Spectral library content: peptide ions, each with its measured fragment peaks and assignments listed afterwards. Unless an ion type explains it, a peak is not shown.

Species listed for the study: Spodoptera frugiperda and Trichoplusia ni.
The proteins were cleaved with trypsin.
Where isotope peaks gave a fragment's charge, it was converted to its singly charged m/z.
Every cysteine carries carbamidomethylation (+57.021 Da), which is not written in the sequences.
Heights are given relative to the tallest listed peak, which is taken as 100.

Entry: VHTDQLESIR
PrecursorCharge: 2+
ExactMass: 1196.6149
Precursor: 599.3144
                       mz    Relative intensity [%]                assignment
=============================================================================
                  110.072                        95                     Imm-H
                  112.087                         3                 Imm-R-NH3
                  158.092                         6                    y1-NH3
                  173.129                         3                int(SI-CO)
                  175.119                        38                        y1
                  201.123                         5                   int(SI)
                  209.140                        31                        a2
                  237.135                       100                        b2
                  239.114                        14                   int(HT)
                  244.093                         3                   int(DQ)
                  338.182                         6                        b3
                  345.140                         5                  int(TDQ)
                  375.235                        16                        y3
                  504.278                         6                        y4
                  617.361                         7                        y5
                  727.412                         3                    y6-H2O
                  728.398                         7                    y6-NH3
                  745.422                        30                        y6
                  860.447                        32                        y7
                  943.481                        14                    y8-H2O
                  961.494                        92                        y8
                 1080.544                        50                    y9-H2O
                 1098.554                        26                        y9
$$$$
Estimated confidence: near certain

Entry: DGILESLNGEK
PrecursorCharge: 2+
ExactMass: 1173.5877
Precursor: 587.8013
                       mz    Relative intensity [%]                assignment
=============================================================================
                  129.102                        80                    y1-H2O
                  130.086                        37                    y1-NH3
                  147.113                        67                        y1
                  173.056                        19                        b2
                  258.145                        45                        a3
                  286.140                        75                        b3
                  333.177                        37                        y3
                  430.192                        23                    y4-NH3
                  447.219                        46                        y4
                  560.304                        20                        y5
                  647.336                        57                        y6
                  758.364                        28                    y7-H2O
                  776.378                        79                        y7
                  889.462                       100                        y8
$$$$
Estimated confidence: near certain

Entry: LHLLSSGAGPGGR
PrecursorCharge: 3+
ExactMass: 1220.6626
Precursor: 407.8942
                       mz    Relative intensity [%]                assignment
=============================================================================
                  110.072                       100                     Imm-H
                  112.087                         8                 Imm-R-NH3
                  158.092                        18                    y1-NH3
                  175.119                        89                        y1
                  193.611                        55                    y4(2+)
                  222.122                        11                    y5(2+)
                  223.155                        20                        a2
                  251.150                        56                        b2
                  289.162                        51                        y3
                  364.234                        34                        b3
                  386.214                        49                        y4
                  443.236                        42                        y5
                  564.351                        12                        b5
                  708.401                         9                        b7
$$$$
Estimated confidence: near certain

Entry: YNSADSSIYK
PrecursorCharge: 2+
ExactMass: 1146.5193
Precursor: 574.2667
                       mz    Relative intensity [%]                assignment
=============================================================================
                  129.102                        16                    y1-H2O
                  130.086                         7                    y1-NH3
                  131.081                         2                int(SA-CO)
                  136.076                       100                     Imm-Y
                  147.113                        12                        y1
                  159.076                         2                   int(SA)
                  173.128                         2                int(SI-CO)
                  187.071                         1                   int(AD)
                  201.123                         2                   int(SI)
                  202.082                         3                   int(NS)
                  250.119                         4                        a2
                  261.087                        11                    b2-NH3
                  274.102                         3                  int(SAD)
                  278.113                        10                        b2
                  292.165                         2                    y2-H2O
                  310.176                        18                        y2
                  347.134                         3                    b3-H2O
                  348.117                         2                    b3-NH3
                  361.135                         2                 int(SADS)
                  423.262                         3                        y3
                  510.290                         3                        y4
                  597.324                         8                        y5
                  712.350                         8                        y6
                  783.387                         4                        y7
                  870.418                        11                        y8
                  967.436                         3                    y9-NH3
                  984.460                         4                        y9
$$$$
Estimated confidence: near certain

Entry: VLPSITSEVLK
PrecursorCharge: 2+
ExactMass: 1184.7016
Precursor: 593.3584
                       mz    Relative intensity [%]                assignment
=============================================================================
                  129.102                        56                    y1-H2O
                  130.086                        32                    y1-NH3
                  147.113                        55                        y1
                  185.165                        96                        a2
                  213.160                        26                        b2
                  260.197                        27                        y2
                  280.165                        19              int(LPS-H2O)
                  298.176                        10                  int(LPS)
                  318.127                         8                  int(TSE)
                  359.265                        14                        y3
                  417.197                        19                 int(TSEV)
                  575.340                        19                        y5
                  615.298                        12               int(PSITSE)
                  676.388                        51                        y6
                  789.472                        32                        y7
                  858.490                         8                    y8-H2O
                  876.503                        83                        y8
                  973.557                       100                        y9
$$$$
Estimated confidence: near certain

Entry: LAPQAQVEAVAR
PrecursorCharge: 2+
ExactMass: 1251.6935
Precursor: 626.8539
                       mz    Relative intensity [%]                assignment
=============================================================================
                  141.102                         2                int(AP-CO)
                  157.134                        12                        a2
                  158.092                         6                    y1-NH3
                  169.097                         1                   int(AP)
                  172.108                         2                int(QA-CO)
                  175.119                        13                        y1
                  185.129                         6                        b2
                  198.124                        19                int(PQ-CO)
                  200.103                         5                   int(QA)
                  226.119                        64                   int(PQ)
                  229.131                         2                    y2-NH3
                  246.156                         7                        y2
                  297.157                        24                  int(APQ)
                  328.162                         1                  int(QAQ)
                  345.224                         4                        y3
                  368.193                         1                 int(APQA)
                  416.262                        17                        y4
                  425.214                         9                 int(PQAQ)
                  524.282                         2                int(PQAQV)
                  545.304                        25                        y5
                  644.372                        28                        y6
                  754.421                         5                    y7-H2O
                  755.407                         6                    y7-NH3
                  772.431                        31                        y7
                  826.443                         2                    y8-NH3
                  843.467                       100                        y8
                  953.516                        17                    y9-H2O
                  954.500                        15                    y9-NH3
                  971.526                        26                        y9
                 1051.555                        23                   y10-NH3
                 1068.579                        62                       y10
                 1139.620                         2                       y11
$$$$
Estimated confidence: near certain